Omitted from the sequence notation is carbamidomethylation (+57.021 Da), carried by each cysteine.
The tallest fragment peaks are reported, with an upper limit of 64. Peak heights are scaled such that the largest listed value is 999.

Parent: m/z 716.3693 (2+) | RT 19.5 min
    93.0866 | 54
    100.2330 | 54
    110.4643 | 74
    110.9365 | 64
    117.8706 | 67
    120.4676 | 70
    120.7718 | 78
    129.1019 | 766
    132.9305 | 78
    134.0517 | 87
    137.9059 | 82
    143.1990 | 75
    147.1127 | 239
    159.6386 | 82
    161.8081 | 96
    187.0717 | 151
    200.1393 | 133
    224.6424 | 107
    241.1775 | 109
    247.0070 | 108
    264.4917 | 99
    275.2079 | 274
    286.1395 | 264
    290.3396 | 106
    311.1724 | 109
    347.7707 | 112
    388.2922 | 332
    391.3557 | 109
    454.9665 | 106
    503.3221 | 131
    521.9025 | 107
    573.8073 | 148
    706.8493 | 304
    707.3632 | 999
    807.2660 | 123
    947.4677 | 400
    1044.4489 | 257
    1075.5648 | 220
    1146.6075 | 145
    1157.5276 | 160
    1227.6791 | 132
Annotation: y1 +K (147.1127); y2 +K (275.2079); y3 +L (388.2922); y4 +N[Deamidated] (503.3221); y8 (947.4677); y9 +K (1075.5648); y10 +A (1146.6075); y10++ (573.8073); b2 +EG (187.0717); b3 +V (286.1395); b10 (1044.4489); b11 +L (1157.5276); y1-H2O (129.1019); precursor-H2O++ (707.3632); int AK (200.1393)
What it could be:
1. EGVAKDEAEN[Deamidated]LKK (99%)
Mods: deamidation on N10; Monoisotopic mass: 1430.7253 Da; Share of listed intensity explained: 64%; Organism: Prevotella intermedia; Observed mass: 1430.724 Da

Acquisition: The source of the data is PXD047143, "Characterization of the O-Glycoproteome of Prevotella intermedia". organism=Prevotella intermedia ATCC 25611 = DSM 20706. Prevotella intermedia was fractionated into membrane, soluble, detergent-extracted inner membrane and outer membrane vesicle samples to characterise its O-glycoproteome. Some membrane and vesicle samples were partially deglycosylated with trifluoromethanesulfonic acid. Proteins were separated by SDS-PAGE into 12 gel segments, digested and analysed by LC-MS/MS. Sample conditions: strain: ATCC 25611. The protease used was trypsin. Instrument = Orbitrap Fusion Lumos.